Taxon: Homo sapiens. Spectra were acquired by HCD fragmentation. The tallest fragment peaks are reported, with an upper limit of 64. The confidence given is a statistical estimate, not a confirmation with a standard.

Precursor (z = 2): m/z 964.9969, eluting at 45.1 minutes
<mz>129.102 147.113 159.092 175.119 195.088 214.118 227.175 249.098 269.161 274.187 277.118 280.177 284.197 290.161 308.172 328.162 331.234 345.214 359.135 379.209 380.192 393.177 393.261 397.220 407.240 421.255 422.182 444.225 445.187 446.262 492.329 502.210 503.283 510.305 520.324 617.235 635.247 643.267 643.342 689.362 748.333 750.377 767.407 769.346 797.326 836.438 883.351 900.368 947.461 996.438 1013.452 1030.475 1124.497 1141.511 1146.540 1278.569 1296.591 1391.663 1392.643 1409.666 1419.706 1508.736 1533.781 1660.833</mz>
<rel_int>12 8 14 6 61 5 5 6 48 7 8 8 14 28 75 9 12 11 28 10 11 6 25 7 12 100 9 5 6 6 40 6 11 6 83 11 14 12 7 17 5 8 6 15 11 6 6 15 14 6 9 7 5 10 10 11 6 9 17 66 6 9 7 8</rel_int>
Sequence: HGLLVPNNTTDQELQHI
Conf.: 99%
Competing matches: n/a
Formula: C83H133N25O28 | Calculated monoisotopic mass: 1927.9752 Da | Mass error: +2.1 ppm | Share of listed intensity explained: 63% | Bond coverage: 8 of 16 | Protein match: Eukaryotic translation initiation factor 6 (EIF6, P56537) | Residues: 68-84 | Taxon: Homo sapiens
Assigned peaks:
b2	195.088
LL internal	227.175
y2	269.161
a3	280.177
GLL internal	284.197
b3-H2O	290.161
b3	308.172
y3-H2O	379.209
y3-NH3	380.192
a4	393.261
y3	397.220
b4	421.255
a5	492.329
y4	510.305
b5	520.324
PNNTTD internal	643.267
y6-NH3	750.377
y6	767.407
y12-H2O	1391.663
y12-NH3	1392.643
y12	1409.666
y13	1508.736
b15	1660.833